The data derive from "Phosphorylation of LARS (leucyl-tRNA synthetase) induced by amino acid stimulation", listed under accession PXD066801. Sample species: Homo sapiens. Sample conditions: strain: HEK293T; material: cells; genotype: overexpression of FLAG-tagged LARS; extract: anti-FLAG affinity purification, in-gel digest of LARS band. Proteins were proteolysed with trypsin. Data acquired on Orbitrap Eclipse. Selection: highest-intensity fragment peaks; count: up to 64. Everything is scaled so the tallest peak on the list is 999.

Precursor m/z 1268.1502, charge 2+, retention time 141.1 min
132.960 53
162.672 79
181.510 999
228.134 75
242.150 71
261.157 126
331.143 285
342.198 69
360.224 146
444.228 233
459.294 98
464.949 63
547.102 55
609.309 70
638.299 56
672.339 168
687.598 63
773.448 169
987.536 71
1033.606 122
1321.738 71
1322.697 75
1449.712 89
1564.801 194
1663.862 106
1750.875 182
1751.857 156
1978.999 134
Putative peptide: MAQLLDLSVDESEAFLSNLVVNK
Probability correct: 99%
Monoisotopic mass: 2534.2938 Da
Bonds covered: 12 of 22
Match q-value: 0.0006
Protein: 26S proteasome non-ATPase regulatory subunit 12 (PSMD12, O00232)
Protein positions: 378-400
Organism: Homo sapiens
Measured neutral mass: 2534.286 Da
Fragment matches: 261.16 (y2), 360.22 (y3), 459.29 (y4), 773.45 (y7), 1033.61 (y9), 1564.80 (y14), 1663.86 (y15), 1750.88 (y16), 1979.00 (y18), 331.14 (b3), 444.23 (b4), 672.34 (b6), 228.13 (internal-NL), 242.15 (internal-QL)